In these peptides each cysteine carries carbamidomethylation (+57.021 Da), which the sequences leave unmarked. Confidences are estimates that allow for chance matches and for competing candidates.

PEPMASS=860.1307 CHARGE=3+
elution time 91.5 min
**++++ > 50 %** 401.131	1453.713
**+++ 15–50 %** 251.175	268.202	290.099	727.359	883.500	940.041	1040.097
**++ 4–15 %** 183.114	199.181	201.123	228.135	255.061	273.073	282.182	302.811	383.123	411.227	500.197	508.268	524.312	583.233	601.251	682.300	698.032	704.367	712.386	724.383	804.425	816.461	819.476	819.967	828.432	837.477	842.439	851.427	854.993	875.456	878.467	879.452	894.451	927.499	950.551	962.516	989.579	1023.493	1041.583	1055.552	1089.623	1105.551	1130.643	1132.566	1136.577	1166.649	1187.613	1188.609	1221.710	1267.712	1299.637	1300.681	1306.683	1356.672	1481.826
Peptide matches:
* [+42.0106]-DDQVTVIGAGVTLHEALAAAESLKK 0.30
Peaks accounted for: 1130.643 = y11, 1267.712 = y12, 1481.826 = y14, 819.476 = y16^2, 854.993 = y17^2, 883.500 = y18^2, 940.041 = y19^2, 989.579 = y20^2, 1040.097 = y21^2, 1089.623 = y22^2, 273.073 = b2, 401.131 = b3, 500.197 = b4, 601.251 = b5, 255.061 = b2-H2O, 383.123 = b3-H2O, 583.233 = b5-H2O, 682.300 = b6-H2O, 228.135 = int AGV

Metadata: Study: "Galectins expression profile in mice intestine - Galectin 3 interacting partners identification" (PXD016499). Sample species: Mus musculus. Recorded for this sample: strain: C57BL/6; material: jejunum enterocytes. Digested with trypsin. Fragment ions were generated by HCD.